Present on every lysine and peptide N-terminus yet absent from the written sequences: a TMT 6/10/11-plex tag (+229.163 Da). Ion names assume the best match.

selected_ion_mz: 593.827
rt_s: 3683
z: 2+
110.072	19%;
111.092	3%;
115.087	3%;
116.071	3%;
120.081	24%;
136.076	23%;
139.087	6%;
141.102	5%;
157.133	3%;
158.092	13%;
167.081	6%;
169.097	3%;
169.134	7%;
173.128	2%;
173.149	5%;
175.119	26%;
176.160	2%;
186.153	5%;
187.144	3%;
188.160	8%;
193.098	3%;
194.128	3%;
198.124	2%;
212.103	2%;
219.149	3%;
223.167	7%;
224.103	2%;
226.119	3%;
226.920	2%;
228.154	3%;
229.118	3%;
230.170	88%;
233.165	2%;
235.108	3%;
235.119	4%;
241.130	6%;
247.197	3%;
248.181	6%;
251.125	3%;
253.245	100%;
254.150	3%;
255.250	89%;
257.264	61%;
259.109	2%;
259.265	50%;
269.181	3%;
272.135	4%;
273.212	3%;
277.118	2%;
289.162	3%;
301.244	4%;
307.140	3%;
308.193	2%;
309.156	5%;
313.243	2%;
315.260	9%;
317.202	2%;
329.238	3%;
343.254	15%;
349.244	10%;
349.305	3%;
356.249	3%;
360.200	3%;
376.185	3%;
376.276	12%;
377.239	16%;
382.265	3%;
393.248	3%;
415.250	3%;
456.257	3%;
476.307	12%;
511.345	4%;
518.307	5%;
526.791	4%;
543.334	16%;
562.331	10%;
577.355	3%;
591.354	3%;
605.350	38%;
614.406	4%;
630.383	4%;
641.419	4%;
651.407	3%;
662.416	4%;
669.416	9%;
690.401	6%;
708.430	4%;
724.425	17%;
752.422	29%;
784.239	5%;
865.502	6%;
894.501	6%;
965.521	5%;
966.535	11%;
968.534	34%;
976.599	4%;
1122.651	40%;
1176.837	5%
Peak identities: 175.119 y1 +R, 377.239 b1 +F, 476.307 b2 +V, 605.350 b3 +E, 752.422 b4 +F, 865.502 b5 +L, 158.092 y1-NH3, 518.307 y4-CH4SO, 349.244 a1, 577.355 a3, 724.425 a4, 120.081 Imm-F, 230.170 whole tag
First choice: FVEFLM[+15.9949]R
Match confidence: high
Next best: none
Mods: oxidation on M6; Explained intensity: 28%; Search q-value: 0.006

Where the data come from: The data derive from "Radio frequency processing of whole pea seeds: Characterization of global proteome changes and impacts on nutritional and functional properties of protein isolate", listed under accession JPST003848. Source organism: Lathyrus oleraceus subsp. oleraceus. The enzyme used for digestion was trypsin. Instrument for these spectra: Q Exactive.